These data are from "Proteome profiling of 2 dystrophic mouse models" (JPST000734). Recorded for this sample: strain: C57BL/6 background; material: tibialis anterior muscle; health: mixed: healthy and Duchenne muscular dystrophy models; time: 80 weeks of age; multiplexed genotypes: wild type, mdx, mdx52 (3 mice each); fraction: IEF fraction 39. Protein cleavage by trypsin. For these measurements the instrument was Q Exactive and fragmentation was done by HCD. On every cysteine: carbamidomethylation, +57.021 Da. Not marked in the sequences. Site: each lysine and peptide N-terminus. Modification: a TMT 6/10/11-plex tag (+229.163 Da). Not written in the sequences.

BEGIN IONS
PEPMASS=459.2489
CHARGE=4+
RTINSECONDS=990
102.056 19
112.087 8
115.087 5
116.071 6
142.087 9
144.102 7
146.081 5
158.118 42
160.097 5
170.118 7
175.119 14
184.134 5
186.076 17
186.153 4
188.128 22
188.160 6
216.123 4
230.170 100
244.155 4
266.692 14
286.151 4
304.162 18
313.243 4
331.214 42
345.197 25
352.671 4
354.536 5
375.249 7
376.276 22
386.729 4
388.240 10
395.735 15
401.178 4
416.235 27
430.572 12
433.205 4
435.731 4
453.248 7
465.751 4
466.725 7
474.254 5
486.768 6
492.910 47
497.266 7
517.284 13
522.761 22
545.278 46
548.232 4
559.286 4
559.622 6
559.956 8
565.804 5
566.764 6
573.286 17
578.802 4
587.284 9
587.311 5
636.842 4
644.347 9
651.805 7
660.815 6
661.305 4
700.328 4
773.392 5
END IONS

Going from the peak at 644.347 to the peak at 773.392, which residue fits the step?
The gap comes to 129.045. The residue that fits is glutamate (E), residue mass 129.043.

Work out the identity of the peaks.
376.276  y1 +K
266.692  y2++ +R
331.214  y3++ +E
395.735  y4++ +E
453.248  y5++ +D
354.536  y6+++ +R
430.572  y8+++ +VE
497.266  y10+++ +AE
345.197  b1 +D
416.235  b2 +A
545.278  b3 +E
644.347  b4 +V
773.392  b5 +E
522.761  b7++ +RD
587.284  b8++ +E
651.805  b9++ +E
386.729  y4-H2O++
587.311  y7-NH3++
636.842  y8-NH3++
388.240  a2
517.284  a3
401.178  internal ERD
102.056  imm(E)
112.087  imm(R-NH3)
230.170  intact tag

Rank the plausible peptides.
DAEVERDEERK
Reliability: 0.99
Close rivals: n/a

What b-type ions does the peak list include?
b1, b2, b3, b4, b5, b7, b8 and b9.

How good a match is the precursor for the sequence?
Referenced to the computed m/z of 459.2481, the error is +1.7 ppm.

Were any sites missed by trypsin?
2 left uncut: after R6 and R10.